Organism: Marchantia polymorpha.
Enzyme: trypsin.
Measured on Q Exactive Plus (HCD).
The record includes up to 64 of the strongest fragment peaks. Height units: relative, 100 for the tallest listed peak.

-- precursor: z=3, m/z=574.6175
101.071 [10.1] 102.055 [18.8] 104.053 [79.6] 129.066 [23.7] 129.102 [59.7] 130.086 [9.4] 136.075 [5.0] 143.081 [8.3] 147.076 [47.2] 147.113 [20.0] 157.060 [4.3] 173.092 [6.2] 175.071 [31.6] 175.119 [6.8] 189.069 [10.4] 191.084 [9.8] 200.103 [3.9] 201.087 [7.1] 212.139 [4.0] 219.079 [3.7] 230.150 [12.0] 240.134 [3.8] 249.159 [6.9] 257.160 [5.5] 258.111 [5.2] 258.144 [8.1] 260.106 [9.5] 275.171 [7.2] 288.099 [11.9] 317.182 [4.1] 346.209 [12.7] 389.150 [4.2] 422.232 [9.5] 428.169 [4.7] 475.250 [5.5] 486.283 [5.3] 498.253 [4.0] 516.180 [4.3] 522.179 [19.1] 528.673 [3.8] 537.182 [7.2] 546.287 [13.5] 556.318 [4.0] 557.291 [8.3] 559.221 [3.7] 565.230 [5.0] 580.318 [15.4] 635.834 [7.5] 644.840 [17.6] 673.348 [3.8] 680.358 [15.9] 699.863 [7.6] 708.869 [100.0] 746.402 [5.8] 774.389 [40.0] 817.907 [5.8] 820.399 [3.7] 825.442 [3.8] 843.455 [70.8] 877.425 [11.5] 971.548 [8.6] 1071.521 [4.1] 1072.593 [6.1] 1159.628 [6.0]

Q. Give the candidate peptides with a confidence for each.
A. SSMGAESTKPTVAEAQK (0.99)

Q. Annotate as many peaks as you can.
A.
m/z 101.071: Imm-Q
m/z 102.055: Imm-E
m/z 104.053: Imm-M
m/z 129.066: internal GA
m/z 129.102: y_1-H2O
m/z 130.086: y_1-NH3
m/z 147.076: a_2
m/z 147.113: y_1
m/z 157.060: b_2-H2O
m/z 173.092: internal AE-CO
m/z 175.071: b_2
m/z 189.069: internal MG
m/z 191.084: internal SM-CO
m/z 200.103: internal AQ
m/z 201.087: internal AE
m/z 212.139: internal TK-H2O
m/z 219.079: internal SM
m/z 230.150: internal TK
m/z 257.160: y_2-H2O
m/z 258.144: y_2-NH3
m/z 260.106: internal MGA
m/z 275.171: y_2
m/z 288.099: b_3-H2O
m/z 317.182: internal STK
m/z 346.209: y_3
m/z 389.150: internal MGAE
m/z 422.232: y_8++
m/z 475.250: y_4
m/z 486.283: y_9++
m/z 498.253: internal PTVAE
m/z 546.287: y_5
m/z 580.318: y_11++
m/z 635.834: y_12-H2O++
m/z 644.840: y_12++
m/z 680.358: y_13++
m/z 699.863: y_14-H2O++
m/z 708.869: y_14++
m/z 746.402: y_7
m/z 774.389: y_15++
m/z 817.907: y_16++
m/z 825.442: y_8-H2O
m/z 843.455: y_8
m/z 971.548: y_9
m/z 1072.593: y_10
m/z 1159.628: y_11

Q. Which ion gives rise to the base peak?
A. The signal at m/z 708.869 corresponds to y_14++, namely the last 14 residues (GAESTKPTVAEAQK), charge 2+.

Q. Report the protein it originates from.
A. FAD-binding PCMH-type domain-containing protein (MARPO_0013s0153, A0A2R6XIP6), residues 146 to 162.

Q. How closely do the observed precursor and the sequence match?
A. The theoretical m/z is 574.6173, which gives an error of +0.3 ppm.